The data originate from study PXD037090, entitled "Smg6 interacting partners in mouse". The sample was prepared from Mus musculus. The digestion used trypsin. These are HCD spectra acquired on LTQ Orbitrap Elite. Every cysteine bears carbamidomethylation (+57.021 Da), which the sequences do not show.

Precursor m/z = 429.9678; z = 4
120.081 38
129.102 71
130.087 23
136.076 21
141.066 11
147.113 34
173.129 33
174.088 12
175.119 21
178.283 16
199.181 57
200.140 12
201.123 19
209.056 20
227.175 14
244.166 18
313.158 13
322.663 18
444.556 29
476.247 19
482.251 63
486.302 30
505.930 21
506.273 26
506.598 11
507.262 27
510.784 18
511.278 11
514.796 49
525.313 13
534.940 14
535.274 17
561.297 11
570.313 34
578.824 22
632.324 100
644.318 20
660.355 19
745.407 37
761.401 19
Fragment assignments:
| m/z | ion |
|---|---|
| 147.113 | y1 |
| 507.262 | y4 |
| 644.318 | y5 |
| 322.663 | y5^2+ |
| 444.556 | y11^3+ |
| 482.251 | y12^3+ |
| 505.930 | y13^3+ |
| 534.940 | y14^3+ |
| 129.102 | y1-18 |
| 130.087 | y1-17 |
| 174.088 | a2 |
| 120.081 | imm F |
| 535.274 | y14^3+ M+1 |
Top candidate: NSAIRPSAFEHTQMK (prob. 99%)
Mods: none
Molecular formula: C73H117N23O23S
Monoisotopic mass: 1715.8413 Da
Protein match: B-cell receptor-associated protein 29 (Bcap29, Q61334)
Residues: 82-96
Organism: Mus musculus
Residues the ladder does not order: R5-E10, T12-M14